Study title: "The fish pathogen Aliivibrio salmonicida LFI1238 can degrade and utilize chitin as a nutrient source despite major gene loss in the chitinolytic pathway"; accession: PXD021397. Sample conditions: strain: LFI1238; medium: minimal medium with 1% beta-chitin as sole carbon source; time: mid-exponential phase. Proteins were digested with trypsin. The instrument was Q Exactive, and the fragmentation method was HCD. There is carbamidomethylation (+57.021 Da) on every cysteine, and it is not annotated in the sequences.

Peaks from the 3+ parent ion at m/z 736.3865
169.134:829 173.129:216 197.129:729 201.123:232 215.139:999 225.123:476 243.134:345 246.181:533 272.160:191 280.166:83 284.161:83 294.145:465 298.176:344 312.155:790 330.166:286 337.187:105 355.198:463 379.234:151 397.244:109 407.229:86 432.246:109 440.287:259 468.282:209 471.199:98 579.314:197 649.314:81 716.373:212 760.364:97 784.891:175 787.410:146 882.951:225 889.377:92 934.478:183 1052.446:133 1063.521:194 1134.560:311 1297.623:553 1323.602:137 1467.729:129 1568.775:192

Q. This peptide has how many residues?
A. Residue count: 20.

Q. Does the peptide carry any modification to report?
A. None to report.

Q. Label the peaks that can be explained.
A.
mz,ion
246.181,y2
432.246,y4
579.314,y5
716.373,y6
787.410,y7
934.478,y8
1063.521,y9
1134.560,y10
1297.623,y11
649.314,y11^2
1467.729,y13
1568.775,y14
784.891,y14^2
882.951,y16^2
243.134,b2
330.166,b3
225.123,b2-H2O
312.155,b3-H2O
215.139,a2
169.134,int. PV-CO
173.129,int. LS-CO
197.129,int. PV
201.123,int. LS
272.160,int. TGI
280.166,int. SLP-H2O
298.176,int. SLP
355.198,int. PVTG
397.244,int. SLPV
468.282,int. PVTGI
471.199,int. HFAD

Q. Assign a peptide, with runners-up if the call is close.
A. ELSLPVTGIYAEFAHFADVK (confident)

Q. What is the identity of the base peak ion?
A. The ion at m/z 215.139 is a2, corresponding to the first 2 residues (EL), charge 1+, minus CO.

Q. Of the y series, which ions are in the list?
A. y2, y4, y5, y6, y7, y8, y9, y10, y11, y13, y14 and y16.

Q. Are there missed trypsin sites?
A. None.

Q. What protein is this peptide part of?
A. Phosphoribosylformylglycinamidine synthase (purL, B6EH08), residues 24 to 43.